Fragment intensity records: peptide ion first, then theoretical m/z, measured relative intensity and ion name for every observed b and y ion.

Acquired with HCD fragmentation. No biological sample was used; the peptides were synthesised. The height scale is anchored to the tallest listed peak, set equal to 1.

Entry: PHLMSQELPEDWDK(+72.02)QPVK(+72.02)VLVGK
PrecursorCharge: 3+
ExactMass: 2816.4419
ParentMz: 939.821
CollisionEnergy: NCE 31
productMz: [147.113,204.134,235.119,303.203,348.203,412.192,416.287,456.300,468.734,479.243,515.355,566.276,694.334,715.471,732.335,789.848,814.540,823.377,889.906,911.592,936.461,941.501,953.936,1002.462,1033.514,1039.651,1051.996,1126.594,1162.556,1201.589,1239.767,1277.583,1307.665,1354.794,1463.662,1540.873,1578.689,1906.864]
i: [0.279,0.858,0.316,0.261,0.065,0.035,0.353,0.363,0.014,0.129,0.214,0.167,0.101,0.227,0.037,0.043,0.079,0.469,0.049,1.000,0.873,0.829,0.004,0.032,0.050,0.228,0.058,0.009,0.144,0.018,0.117,0.126,0.005,0.052,0.042,0.014,0.048,0.033]
ann: ["y1","y2","b2","y3","b3","b7(2+)","y4","y8(2+)","b8(2+)","b4","y5","b5","b6","y6","b12(2+)","b13(2+)","y7","b7","b14(2+)","y8","b8","y15(2+)","b15(2+)","b16(2+)","b9","y9","b17(2+)","y18(2+)","b10","b19(2+)","y10","b11","b21(2+)","y11","b12","y12","b13","b15"]

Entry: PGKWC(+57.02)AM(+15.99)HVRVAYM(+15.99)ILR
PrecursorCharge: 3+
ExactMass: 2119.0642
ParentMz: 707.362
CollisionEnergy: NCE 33
productMz: [155.081,175.119,288.203,401.287,469.256,629.286,711.386,782.423,1012.013]
i: [0.029,1.000,0.129,0.068,0.009,0.036,0.027,0.018,0.010]
ann: ["b2","y1","y2","y3","b4","b5","y5","y6","y16(2+)"]

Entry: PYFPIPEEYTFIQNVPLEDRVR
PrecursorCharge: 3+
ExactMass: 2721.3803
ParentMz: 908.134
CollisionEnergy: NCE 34
productMz: [175.119,261.123,274.187,408.192,430.288,505.245,545.315,618.329,669.878,743.412,793.936,875.468,884.495,939.989,1004.510,1053.037,1109.579,1158.105,1231.639,1313.171]
i: [0.464,0.794,0.070,0.205,0.171,0.066,0.047,0.069,0.047,0.049,0.059,0.074,0.099,0.138,0.093,1.000,0.103,0.748,0.335,0.085]
ann: ["y1","b2","y2","b3","y3","b4","y4","b5","y11(2+)","y12(2+)","y13(2+)","y14(2+)","y7","y15(2+)","y16(2+)","y17(2+)","y18(2+)","y19(2+)","y20(2+)","y21(2+)"]

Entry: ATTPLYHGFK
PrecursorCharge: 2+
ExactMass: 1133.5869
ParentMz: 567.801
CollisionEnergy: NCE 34
productMz: [147.113,173.092,294.181,326.166,351.203,371.193,382.708,431.235,481.758,484.277,488.262,651.325,764.409,861.462,962.509]
i: [0.266,0.142,0.214,0.015,0.209,0.017,0.018,0.600,0.084,0.017,0.354,0.496,0.347,1.000,0.161]
ann: ["y1","b2","y2","y5(2+)","y3","b4","y6(2+)","y7(2+)","y8(2+)","b5","y4","y5","y6","y7","y8"]

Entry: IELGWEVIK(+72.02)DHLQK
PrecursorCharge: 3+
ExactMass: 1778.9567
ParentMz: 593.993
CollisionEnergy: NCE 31
productMz: [147.113,243.134,275.171,388.255,413.239,525.314,526.809,591.330,599.319,628.332,640.341,684.370,712.880,769.422,840.457,953.541,1052.610,1181.652,1392.716,1424.753]
i: [0.365,1.000,0.144,0.204,0.018,0.304,0.237,0.097,0.024,0.047,0.150,0.159,0.195,0.099,0.304,0.598,0.355,0.228,0.049,0.025]
ann: ["y1","b2","y2","y3","b4","y4","y8(2+)","y9(2+)","b5","b10(2+)","y5","y10(2+)","y11(2+)","y12(2+)","y6","y7","y8","y9","b11","y11"]

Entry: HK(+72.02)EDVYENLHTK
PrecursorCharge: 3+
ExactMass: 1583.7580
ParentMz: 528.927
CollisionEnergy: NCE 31
productMz: [147.113,234.116,248.160,249.655,291.630,306.677,338.182,341.164,371.198,385.219,422.695,452.730,467.225,487.217,498.303,502.264,582.252,600.780,612.346,669.310,681.320,719.833,741.389,844.384,904.452,973.426,1003.521,1087.469,1118.548,1200.553,1247.590]
i: [0.139,0.033,0.248,0.010,0.201,0.047,0.345,0.014,0.045,0.307,0.012,0.132,0.105,0.010,0.137,0.027,1.000,0.004,0.370,0.027,0.978,0.008,0.583,0.308,0.266,0.045,0.002,0.050,0.006,0.041,0.004]
ann: ["y1","b3(2+)","y2","y4(2+)","b4(2+)","y5(2+)","b2","b5(2+)","y6(2+)","y3","b6(2+)","y7(2+)","b3","b7(2+)","y4","y8(2+)","b4","b9(2+)","y5","b10(2+)","b5","b11(2+)","y6","b6","y7","b7","y8","b8","y9","b9","y10"]